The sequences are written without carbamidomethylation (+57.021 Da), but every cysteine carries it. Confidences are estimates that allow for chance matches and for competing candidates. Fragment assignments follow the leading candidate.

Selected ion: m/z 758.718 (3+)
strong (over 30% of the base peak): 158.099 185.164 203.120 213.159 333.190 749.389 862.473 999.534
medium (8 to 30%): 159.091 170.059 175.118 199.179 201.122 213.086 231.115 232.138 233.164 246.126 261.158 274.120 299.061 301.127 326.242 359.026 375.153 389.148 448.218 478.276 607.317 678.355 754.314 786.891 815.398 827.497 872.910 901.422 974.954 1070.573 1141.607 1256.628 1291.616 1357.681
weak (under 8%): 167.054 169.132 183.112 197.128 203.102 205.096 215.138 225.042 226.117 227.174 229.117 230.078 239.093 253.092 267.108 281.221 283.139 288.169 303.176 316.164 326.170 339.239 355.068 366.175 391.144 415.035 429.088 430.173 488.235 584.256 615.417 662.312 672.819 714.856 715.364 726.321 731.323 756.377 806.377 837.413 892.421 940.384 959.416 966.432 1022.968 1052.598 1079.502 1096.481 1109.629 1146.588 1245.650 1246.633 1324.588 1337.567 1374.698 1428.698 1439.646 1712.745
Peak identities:
mz,ion
175.118,y1 +R
232.138,y2 +G
478.276,y4 +FV
607.317,y5 +E
678.355,y6 +A
749.389,y7 +A
862.473,y8 +I
999.534,y9 +H
1070.573,y10 +A
1141.607,y11 +A
1256.628,y12 +D
1357.681,y13 +T
714.856,y14(2+) +A
786.891,y16(2+) +GS
815.398,y17(2+) +G
872.910,y18(2+) +N[Deamidated]
901.422,y19(2+) +G
974.954,y20(2+) +F
213.159,b2 +VL
326.242,b3 +L
892.421,y19-18(2+)
966.432,y20-17(2+)
185.164,a2
199.179,internal LL-28
205.096,internal FG
227.174,internal LL
230.078,internal GN[Deamidated]G
233.164,internal LF-28
261.158,internal LF
715.364,y14(2+) 13C
Likeliest peptide: VLLFGN[Deamidated]GGSATDAAHIAAEFVGR (99%)
Cleavages seen: 19 of 22 | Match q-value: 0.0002 | Species: Nitrospira moscoviensis

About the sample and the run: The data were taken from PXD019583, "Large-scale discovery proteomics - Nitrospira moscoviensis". Sample organism: Nitrospira moscoviensis. Recorded for this sample: run type: fraction series; strain: M-1; genome: NZ_CP011801.1; material: cells; medium: NOB mineral salts medium with nitrite; setting: membrane bioreactor, steady state; extract: soluble protein fraction, high pH reversed-phase fractionated; fraction: high pH fraction 6. Cleavage enzyme: trypsin. The mass spectrometer used for acquisition was Q Exactive.